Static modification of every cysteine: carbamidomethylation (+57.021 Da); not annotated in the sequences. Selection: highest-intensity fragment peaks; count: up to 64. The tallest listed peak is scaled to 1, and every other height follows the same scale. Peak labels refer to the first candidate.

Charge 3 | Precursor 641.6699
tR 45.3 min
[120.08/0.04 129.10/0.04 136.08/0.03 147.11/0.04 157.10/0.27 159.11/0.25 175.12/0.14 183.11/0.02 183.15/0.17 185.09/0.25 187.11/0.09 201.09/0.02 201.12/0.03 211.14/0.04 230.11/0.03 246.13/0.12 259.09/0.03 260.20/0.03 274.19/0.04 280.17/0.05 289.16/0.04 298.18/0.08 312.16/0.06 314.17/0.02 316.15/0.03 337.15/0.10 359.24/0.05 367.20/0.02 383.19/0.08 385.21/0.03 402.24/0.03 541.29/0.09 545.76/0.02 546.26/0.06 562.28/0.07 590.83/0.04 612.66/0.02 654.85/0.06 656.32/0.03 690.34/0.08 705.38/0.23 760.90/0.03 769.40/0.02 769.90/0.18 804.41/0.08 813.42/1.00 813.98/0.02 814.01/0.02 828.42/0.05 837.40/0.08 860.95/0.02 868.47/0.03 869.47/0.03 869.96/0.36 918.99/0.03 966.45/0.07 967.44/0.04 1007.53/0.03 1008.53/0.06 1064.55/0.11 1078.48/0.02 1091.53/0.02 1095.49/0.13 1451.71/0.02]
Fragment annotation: y1 +R at 175.12, y3 +AL at 359.24, y7 at 828.42, y9(2+) +PR at 541.29, y10(2+) +V at 590.83, y11(2+) +Q at 654.85, y12(2+) +T at 705.38, y13(2+) +E at 769.90, y14(2+) +S at 813.42, y15(2+) +I at 869.96, y16(3+) +P at 612.66, b2 +SP at 185.09, b3 +I at 298.18, b4 +S at 385.21, y9-NH3 at 1064.55, y13-H2O(2+) at 760.90, y14-H2O(2+) at 804.41, y15-H2O(2+) at 860.95, b3-H2O at 280.17, b4-H2O at 367.20, a2 at 157.10, internal-IS-H2O at 183.11, internal-PI-CO at 183.15, internal-EA at 201.09, internal-IS at 201.12, internal-PI at 211.14, internal-TQ at 230.11, internal-EAL at 314.17
Likeliest peptide: SPISETQVPRPENEALR
Estimated confidence: very high, 99%
Modified residues: none
Intensity explained: 64%
Bond coverage: 11 of 16
Source protein: MYCBP-associated protein (MYCBPAP, Q8TBZ2)
Protein's organism: Homo sapiens

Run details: The biological source of the sample is Homo sapiens. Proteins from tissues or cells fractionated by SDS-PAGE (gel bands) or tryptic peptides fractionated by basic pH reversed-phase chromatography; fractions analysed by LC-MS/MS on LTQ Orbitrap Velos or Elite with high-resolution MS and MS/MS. The digest was prepared with trypsin. Spectra were acquired by HCD fragmentation.